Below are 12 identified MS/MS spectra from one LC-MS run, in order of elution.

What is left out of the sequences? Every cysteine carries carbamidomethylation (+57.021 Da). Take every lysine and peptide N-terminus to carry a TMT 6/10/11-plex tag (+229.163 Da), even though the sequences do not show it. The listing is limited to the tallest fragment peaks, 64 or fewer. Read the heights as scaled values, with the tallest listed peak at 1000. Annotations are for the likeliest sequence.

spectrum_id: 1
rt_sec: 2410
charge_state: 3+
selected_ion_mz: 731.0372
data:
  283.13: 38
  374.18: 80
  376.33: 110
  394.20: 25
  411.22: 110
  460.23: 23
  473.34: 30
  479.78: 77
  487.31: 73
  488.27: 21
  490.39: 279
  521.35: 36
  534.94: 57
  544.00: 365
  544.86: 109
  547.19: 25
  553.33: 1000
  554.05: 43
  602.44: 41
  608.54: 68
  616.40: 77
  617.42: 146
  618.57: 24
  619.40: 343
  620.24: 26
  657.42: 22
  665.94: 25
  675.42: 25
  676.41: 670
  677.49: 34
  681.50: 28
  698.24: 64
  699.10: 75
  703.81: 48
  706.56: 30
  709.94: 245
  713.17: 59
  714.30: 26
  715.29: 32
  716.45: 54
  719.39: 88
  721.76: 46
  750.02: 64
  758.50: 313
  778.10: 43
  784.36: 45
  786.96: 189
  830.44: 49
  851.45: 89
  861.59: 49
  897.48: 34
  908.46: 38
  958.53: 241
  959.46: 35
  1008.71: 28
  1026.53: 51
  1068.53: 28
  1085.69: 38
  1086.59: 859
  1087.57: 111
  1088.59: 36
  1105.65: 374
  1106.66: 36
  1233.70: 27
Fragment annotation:
* 376.33 = y1
* 460.23 = b2
* 473.34 = y2-NH3
* 479.78 = b7²⁺
* 490.39 = y2
* 544.00 = b8²⁺
* 553.33 = y7²⁺
* 617.42 = y8²⁺
* 619.40 = y3
* 620.24 = y3 13C
* 665.94 = b10²⁺
* 676.41 = b4
* 677.49 = b4 13C
* 681.50 = y9²⁺
* 709.94 = y10²⁺
* 758.50 = y11²⁺
* 786.96 = b12²⁺
* 830.44 = b6
* 851.45 = b13²⁺
* 861.59 = y5
* 908.46 = b14²⁺
* 958.53 = b7
* 959.46 = b7 13C
* 1008.71 = y6
* 1068.53 = b8-H2O
* 1086.59 = b8
* 1087.57 = b8 13C
* 1105.65 = y7
* 1106.66 = y7 13C
* 1233.70 = y8
Hits:
1. TESEPGQQPM(+15.99)ELENK, probability 99%
Error: +0.8 ppm
Neutral mass: 2190.090 Da

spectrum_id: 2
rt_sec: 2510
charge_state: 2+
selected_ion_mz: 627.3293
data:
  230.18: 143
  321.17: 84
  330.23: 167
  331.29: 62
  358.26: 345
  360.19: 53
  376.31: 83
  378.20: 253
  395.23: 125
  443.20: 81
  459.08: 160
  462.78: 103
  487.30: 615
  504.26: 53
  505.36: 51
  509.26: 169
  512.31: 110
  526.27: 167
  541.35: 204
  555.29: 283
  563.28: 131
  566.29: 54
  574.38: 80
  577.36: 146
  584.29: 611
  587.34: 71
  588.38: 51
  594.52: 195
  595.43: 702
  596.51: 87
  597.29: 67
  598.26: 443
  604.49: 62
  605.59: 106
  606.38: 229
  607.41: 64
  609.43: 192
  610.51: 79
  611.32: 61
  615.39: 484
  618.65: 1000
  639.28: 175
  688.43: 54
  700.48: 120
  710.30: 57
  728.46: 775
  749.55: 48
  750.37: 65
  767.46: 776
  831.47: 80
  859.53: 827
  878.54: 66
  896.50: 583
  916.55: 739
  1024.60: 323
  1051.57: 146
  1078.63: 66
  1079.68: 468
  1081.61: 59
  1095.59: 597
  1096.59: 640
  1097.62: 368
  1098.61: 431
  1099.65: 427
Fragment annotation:
* 321.17 = y2-NH3
* 330.23 = a1
* 358.26 = b1
* 378.20 = y3-NH3
* 395.23 = y3
* 487.30 = b2
* 509.26 = y4-NH3
* 526.27 = y4
* 587.34 = a3
* 615.39 = b3
* 618.65 = p-H2O²⁺
* 639.28 = y5
* 700.48 = a4
* 728.46 = b4
* 750.37 = y6-NH3
* 767.46 = y6
* 859.53 = b5
* 878.54 = y7-H2O
* 896.50 = y7
* 916.55 = b6
* 1051.57 = a7
* 1079.68 = b7
Hits:
1. QEQLMGYR, probability 99%
Error: +0.3 ppm
Neutral mass: 1252.644 Da

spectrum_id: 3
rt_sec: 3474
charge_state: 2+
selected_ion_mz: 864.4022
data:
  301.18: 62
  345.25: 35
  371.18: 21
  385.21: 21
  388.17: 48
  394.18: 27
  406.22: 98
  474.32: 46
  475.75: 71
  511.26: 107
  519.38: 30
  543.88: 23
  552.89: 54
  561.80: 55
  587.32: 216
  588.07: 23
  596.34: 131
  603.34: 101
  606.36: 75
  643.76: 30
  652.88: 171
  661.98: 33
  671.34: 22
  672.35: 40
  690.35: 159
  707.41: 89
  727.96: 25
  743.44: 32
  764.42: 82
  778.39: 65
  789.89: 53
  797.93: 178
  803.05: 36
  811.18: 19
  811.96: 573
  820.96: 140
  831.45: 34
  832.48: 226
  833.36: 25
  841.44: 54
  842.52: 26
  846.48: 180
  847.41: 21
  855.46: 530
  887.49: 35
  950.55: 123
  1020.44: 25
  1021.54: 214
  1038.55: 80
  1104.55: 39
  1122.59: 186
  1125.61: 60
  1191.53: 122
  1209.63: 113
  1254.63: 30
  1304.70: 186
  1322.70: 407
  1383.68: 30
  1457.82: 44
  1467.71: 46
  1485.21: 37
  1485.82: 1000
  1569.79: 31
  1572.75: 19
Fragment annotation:
* 345.25 = b1
* 388.17 = y3-H2O
* 406.22 = y3
* 474.32 = b2
* 519.38 = y4
* 603.34 = b3
* 606.36 = y5
* 672.35 = b4-H2O
* 690.35 = b4
* 707.41 = y6
* 778.39 = y7
* 811.96 = b12²⁺
* 855.46 = p-H2O²⁺
* 950.55 = b6
* 1021.54 = b7
* 1038.55 = y9
* 1104.55 = b8-H2O
* 1122.59 = b8
* 1125.61 = y10
* 1191.53 = b9-H2O
* 1209.63 = b9
* 1254.63 = y11
* 1304.70 = b10-H2O
* 1322.70 = b10
* 1383.68 = y12
* 1457.82 = a11
* 1467.71 = b11-H2O
* 1485.82 = b11
Hits:
1. DEESPYATSLYHS, probability 99%
Error: +0.5 ppm
Neutral mass: 1726.790 Da

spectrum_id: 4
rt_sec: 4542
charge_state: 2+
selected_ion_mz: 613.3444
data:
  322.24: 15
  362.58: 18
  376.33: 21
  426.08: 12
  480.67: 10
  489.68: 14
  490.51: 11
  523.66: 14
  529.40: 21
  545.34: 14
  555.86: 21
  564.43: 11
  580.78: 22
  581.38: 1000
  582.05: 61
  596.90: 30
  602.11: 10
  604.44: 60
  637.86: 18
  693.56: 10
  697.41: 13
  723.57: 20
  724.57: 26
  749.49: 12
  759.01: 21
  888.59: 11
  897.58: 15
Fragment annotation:
* 529.40 = b3
* 604.44 = p-H2O²⁺
Hits:
1. VAELM(+15.99)VYR, probability 90%
Error: +0.3 ppm
Neutral mass: 1224.674 Da

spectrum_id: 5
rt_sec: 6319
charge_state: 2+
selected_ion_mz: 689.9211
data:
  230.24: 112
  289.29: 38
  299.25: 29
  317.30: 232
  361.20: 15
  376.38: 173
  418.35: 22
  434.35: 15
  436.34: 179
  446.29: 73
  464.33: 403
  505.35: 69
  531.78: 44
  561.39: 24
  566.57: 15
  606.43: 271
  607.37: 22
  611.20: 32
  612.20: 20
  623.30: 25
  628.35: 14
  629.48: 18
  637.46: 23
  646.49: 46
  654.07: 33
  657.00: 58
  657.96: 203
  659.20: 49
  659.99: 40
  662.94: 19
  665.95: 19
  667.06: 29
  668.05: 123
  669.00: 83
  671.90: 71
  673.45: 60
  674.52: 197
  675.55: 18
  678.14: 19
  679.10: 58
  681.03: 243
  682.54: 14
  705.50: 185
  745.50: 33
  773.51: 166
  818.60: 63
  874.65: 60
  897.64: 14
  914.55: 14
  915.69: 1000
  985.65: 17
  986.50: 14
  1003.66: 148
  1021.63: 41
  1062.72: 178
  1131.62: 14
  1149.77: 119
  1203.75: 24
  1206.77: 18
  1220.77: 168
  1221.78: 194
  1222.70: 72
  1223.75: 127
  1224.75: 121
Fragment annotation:
* 289.29 = a1
* 317.30 = b1
* 376.38 = y1
* 436.34 = a2
* 446.29 = b2-H2O
* 464.33 = b2
* 505.35 = y2
* 561.39 = b3
* 606.43 = y3
* 607.37 = y3 13C
* 646.49 = a4
* 674.52 = b4
* 675.55 = b4 13C
* 681.03 = p-H2O²⁺
* 705.50 = y4
* 745.50 = a5
* 773.51 = b5
* 818.60 = y5
* 874.65 = b6
* 897.64 = y6-H2O
* 915.69 = y6
* 985.65 = b7-H2O
* 1003.66 = b7
* 1062.72 = y7
Hits:
1. SFPIVTEK, probability 99%
Error: +0.2 ppm
Neutral mass: 1377.828 Da

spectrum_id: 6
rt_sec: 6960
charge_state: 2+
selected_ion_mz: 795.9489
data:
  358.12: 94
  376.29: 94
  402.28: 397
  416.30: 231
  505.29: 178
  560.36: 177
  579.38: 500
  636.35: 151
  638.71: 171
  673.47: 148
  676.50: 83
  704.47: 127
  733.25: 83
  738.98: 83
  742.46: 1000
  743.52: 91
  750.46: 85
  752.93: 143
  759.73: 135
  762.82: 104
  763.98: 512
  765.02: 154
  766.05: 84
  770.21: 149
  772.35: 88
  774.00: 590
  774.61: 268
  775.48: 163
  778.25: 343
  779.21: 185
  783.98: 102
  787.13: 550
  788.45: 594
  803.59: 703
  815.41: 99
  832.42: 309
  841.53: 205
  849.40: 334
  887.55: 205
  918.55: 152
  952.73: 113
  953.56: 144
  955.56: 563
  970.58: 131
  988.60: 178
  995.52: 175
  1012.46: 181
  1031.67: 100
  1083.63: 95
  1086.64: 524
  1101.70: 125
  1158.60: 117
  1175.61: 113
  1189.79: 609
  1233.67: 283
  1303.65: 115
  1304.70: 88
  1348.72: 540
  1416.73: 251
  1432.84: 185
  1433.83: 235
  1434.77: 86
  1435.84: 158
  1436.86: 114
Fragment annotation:
* 402.28 = b2
* 560.36 = b4
* 673.47 = b5
* 704.47 = y6
* 787.13 = p-H2O²⁺
* 788.45 = b6
* 803.59 = y7
* 887.55 = b7
* 918.55 = y8
* 970.58 = b8-H2O
* 988.60 = b8
* 1031.67 = y9
* 1083.63 = b9-H2O
* 1101.70 = b9
* 1189.79 = y11
* 1303.65 = b11
* 1416.73 = b12
Hits:
1. GDGTLDVTITTLR, probability 99%
Error: +0.3 ppm
Neutral mass: 1589.883 Da

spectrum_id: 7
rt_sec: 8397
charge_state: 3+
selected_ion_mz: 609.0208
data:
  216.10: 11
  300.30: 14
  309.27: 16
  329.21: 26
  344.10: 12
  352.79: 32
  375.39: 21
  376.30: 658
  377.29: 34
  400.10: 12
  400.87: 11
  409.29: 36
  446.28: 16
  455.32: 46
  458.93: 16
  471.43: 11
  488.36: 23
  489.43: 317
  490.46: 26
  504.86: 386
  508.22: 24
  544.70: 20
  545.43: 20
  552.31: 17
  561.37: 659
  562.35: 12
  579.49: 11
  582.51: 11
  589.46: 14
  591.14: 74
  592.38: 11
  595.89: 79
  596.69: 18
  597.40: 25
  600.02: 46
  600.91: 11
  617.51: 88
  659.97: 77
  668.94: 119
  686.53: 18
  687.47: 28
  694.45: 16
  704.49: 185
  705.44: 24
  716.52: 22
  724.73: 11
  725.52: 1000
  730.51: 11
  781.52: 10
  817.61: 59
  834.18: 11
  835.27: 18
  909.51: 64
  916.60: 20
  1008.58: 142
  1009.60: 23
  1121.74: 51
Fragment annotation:
* 352.79 = y4²⁺
* 376.30 = y1
* 377.29 = y1 13C
* 409.29 = y5²⁺
* 455.32 = b6²⁺
* 489.43 = y2
* 490.46 = y2 13C
* 504.86 = b7²⁺
* 508.22 = b2
* 561.37 = b8²⁺
* 595.89 = b9-H2O²⁺
* 617.51 = y3
* 668.94 = b10²⁺
* 687.47 = y4-NH3
* 704.49 = y4
* 705.44 = y4 13C
* 716.52 = b11-H2O²⁺
* 725.52 = b11²⁺
* 817.61 = y5
* 909.51 = b6
* 1008.58 = b7
* 1009.60 = b7 13C
* 1121.74 = b8
Hits:
1. YDVSSQVISQLK, probability 99%
Error: +0.4 ppm
Neutral mass: 1824.041 Da

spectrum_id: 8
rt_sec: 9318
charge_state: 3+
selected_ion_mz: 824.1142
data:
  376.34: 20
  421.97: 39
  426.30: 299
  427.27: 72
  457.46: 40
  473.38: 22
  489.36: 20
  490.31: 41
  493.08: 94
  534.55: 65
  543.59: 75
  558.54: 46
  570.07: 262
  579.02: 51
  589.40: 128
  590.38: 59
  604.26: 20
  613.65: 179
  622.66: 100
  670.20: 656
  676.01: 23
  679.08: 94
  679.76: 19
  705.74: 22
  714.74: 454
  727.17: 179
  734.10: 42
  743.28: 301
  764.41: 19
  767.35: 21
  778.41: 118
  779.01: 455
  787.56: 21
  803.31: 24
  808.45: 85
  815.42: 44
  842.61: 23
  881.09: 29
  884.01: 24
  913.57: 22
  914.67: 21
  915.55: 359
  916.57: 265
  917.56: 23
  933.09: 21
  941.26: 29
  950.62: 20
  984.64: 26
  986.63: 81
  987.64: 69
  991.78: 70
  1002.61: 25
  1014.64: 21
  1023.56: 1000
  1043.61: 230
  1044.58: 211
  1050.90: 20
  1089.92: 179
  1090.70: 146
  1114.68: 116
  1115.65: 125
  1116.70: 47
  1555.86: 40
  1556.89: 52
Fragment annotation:
* 426.30 = y4
* 427.27 = y4 13C
* 493.08 = b10²⁺
* 558.54 = b4
* 570.07 = b12-H2O²⁺
* 579.02 = b12²⁺
* 589.40 = y5
* 590.38 = y5 13C
* 613.65 = b13-H2O²⁺
* 622.66 = b13²⁺
* 670.20 = b14-H2O²⁺
* 679.08 = b14²⁺
* 714.74 = b15²⁺
* 734.10 = b16-H2O²⁺
* 743.28 = b16²⁺
* 778.41 = b17²⁺
* 842.61 = b8
* 913.57 = b9
* 915.55 = y8
* 916.57 = y8 13C
* 984.64 = b10
* 986.63 = y9
* 1043.61 = y10
* 1114.68 = y11
* 1555.86 = b17
Hits:
1. GTVAAAAAAATASIAGAPTQYPPGR, probability 90%
Error: +1.2 ppm
Neutral mass: 2469.321 Da

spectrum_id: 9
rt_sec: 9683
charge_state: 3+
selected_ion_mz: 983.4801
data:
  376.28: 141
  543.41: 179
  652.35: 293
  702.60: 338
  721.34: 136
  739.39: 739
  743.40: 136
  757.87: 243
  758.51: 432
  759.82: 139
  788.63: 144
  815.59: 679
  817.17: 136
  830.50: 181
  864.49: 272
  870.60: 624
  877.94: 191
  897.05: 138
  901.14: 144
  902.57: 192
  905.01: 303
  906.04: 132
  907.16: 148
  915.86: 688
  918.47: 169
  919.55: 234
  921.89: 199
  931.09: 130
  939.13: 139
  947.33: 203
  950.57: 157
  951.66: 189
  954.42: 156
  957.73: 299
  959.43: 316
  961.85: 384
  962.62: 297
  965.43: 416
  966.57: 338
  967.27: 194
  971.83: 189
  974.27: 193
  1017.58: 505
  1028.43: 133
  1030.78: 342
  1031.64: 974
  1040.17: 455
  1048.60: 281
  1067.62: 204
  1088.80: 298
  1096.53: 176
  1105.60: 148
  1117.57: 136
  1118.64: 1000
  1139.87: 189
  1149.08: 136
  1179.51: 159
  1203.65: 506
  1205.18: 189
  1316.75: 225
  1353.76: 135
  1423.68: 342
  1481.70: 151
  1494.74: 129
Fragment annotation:
* 376.28 = y1
* 652.35 = y3
* 702.60 = b5 or y10²⁺
* 739.39 = y4
* 759.82 = y11²⁺
* 815.59 = b6
* 817.17 = b14²⁺
* 864.49 = b15-H2O²⁺
* 870.60 = y5
* 902.57 = b7
* 907.16 = y14-H2O²⁺
* 915.86 = y14²⁺
* 931.09 = b16²⁺
* 950.57 = y15-H2O²⁺
* 957.73 = b17-H2O²⁺
* 959.43 = y15²⁺
* 1017.58 = y6
* 1031.64 = b8
* 1040.17 = b18²⁺
* 1067.62 = y17²⁺
* 1105.60 = b19²⁺
* 1118.64 = b9
* 1149.08 = b20²⁺
* 1203.65 = y8
* 1316.75 = y9
Hits:
1. ASSQVLSESPSQDSLDAFMSEM(+15.99)K, probability 99%
Error: -0.4 ppm
Neutral mass: 2947.418 Da

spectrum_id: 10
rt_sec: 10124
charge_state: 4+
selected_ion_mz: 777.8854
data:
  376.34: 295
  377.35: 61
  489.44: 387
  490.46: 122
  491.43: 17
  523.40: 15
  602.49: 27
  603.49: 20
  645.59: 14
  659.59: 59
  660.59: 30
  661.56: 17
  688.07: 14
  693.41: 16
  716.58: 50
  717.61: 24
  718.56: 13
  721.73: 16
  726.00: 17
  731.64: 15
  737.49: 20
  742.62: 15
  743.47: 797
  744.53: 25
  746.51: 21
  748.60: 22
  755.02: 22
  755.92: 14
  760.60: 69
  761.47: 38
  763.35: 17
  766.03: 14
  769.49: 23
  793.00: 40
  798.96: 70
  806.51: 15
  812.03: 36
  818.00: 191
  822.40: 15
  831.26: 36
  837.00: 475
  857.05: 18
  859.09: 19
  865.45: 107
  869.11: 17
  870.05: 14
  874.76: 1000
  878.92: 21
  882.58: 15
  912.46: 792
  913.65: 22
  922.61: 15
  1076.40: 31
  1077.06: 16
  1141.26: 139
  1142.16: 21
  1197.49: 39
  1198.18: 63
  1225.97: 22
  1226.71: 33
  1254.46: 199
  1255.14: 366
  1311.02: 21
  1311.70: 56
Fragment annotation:
* 376.34 = y1
* 377.35 = y1 13C
* 489.44 = y2
* 490.46 = y2 13C
* 602.49 = y3
* 659.59 = y4
* 660.59 = y4 13C
* 716.58 = y5
* 717.61 = y5 13C
* 798.96 = y12-H2O²⁺
* 865.45 = y13²⁺
* 1254.46 = b20²⁺
Hits:
1. CIEVM(+15.99)GDGCLNNEHFEELGGILK, probability 90%
Error: -0.2 ppm
Neutral mass: 3107.512 Da

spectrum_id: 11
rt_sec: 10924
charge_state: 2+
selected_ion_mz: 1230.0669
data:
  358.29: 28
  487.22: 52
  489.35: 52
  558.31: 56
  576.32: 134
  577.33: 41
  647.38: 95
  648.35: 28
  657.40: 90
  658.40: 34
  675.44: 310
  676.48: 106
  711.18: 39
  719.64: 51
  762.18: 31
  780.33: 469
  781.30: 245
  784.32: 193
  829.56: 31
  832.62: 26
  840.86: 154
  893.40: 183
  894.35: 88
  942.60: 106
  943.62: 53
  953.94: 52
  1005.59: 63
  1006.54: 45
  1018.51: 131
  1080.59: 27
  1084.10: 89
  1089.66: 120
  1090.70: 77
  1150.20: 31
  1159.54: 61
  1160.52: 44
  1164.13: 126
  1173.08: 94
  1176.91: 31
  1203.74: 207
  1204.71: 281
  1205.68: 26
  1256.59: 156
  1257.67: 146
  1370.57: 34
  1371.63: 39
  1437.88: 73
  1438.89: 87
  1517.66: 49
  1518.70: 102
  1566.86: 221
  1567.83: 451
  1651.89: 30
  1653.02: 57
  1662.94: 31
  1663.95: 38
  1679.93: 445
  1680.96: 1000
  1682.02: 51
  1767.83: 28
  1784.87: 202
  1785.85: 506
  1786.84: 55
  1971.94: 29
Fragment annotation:
* 358.29 = b1
* 489.35 = b2
* 558.31 = b3-H2O
* 576.32 = b3
* 577.33 = b3 13C
* 647.38 = a4
* 657.40 = b4-H2O
* 675.44 = b4
* 676.48 = b4 13C
* 780.33 = y6
* 781.30 = y6 13C
* 829.56 = b6
* 893.40 = y7
* 894.35 = y7 13C
* 942.60 = b7
* 943.62 = b7 13C
* 1089.66 = b8
* 1090.70 = b8 13C
* 1159.54 = y9
* 1160.52 = y9 13C
* 1203.74 = b9
* 1256.59 = y10
* 1257.67 = y10 13C
* 1370.57 = y11
* 1437.88 = b11
* 1517.66 = y12
* 1566.86 = b12
* 1651.89 = a13
* 1662.94 = b13-NH3
* 1663.95 = b13-NH3 13C
* 1679.93 = b13
* 1767.83 = y15-NH3
* 1784.87 = y15
Hits:
1. QMSVPGIFNPHEIPEEMCD, probability 99%
Error: +0.9 ppm
Neutral mass: 2458.119 Da

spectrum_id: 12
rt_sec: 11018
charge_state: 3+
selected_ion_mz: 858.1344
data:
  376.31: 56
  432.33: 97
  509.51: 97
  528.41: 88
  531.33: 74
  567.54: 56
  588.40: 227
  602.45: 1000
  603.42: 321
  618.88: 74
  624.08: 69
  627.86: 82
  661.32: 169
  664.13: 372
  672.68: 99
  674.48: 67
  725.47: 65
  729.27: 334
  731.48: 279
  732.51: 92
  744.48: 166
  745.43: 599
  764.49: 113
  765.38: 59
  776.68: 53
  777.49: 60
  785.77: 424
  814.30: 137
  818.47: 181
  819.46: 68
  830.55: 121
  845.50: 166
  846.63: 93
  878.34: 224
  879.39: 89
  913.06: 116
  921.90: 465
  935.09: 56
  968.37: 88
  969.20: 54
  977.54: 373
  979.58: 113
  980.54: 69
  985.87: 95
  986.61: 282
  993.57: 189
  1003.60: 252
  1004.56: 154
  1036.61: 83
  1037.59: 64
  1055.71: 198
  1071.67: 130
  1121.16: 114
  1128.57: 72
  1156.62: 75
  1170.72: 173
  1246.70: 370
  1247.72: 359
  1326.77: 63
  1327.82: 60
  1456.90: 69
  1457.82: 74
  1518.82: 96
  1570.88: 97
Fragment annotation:
* 376.31 = y1
* 602.45 = y3
* 603.42 = y3 13C
* 624.08 = b9²⁺
* 664.13 = y10²⁺
* 672.68 = b10²⁺
* 729.27 = b11²⁺
* 731.48 = y4
* 732.51 = y4 13C
* 764.49 = b4
* 765.38 = b4 13C
* 776.68 = b12-H2O²⁺
* 785.77 = b12²⁺
* 814.30 = b13²⁺
* 818.47 = y5
* 819.46 = y5 13C
* 878.34 = b14²⁺ or b5
* 921.90 = b15²⁺
* 979.58 = b6
* 980.54 = b6 13C
* 985.87 = b16²⁺
* 1003.60 = y7
* 1004.56 = y7 13C
* 1036.61 = b7
* 1037.59 = b7 13C
* 1246.70 = b9
* 1247.72 = b9 13C
* 1326.77 = y10
* 1327.82 = y10 13C
* 1456.90 = b11
* 1457.82 = b11 13C
Hits:
1. FCQVNTGPLPLLGQSEPEK, probability 99%
Error: +1.6 ppm
Neutral mass: 2571.381 Da

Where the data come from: The sample was sourced from Homo sapiens. Proteins were cut into peptides with trypsin. Spectra from Orbitrap Fusion Lumos, fragmentation method CID. Expect fragment mass errors of up to 0.5 m/z.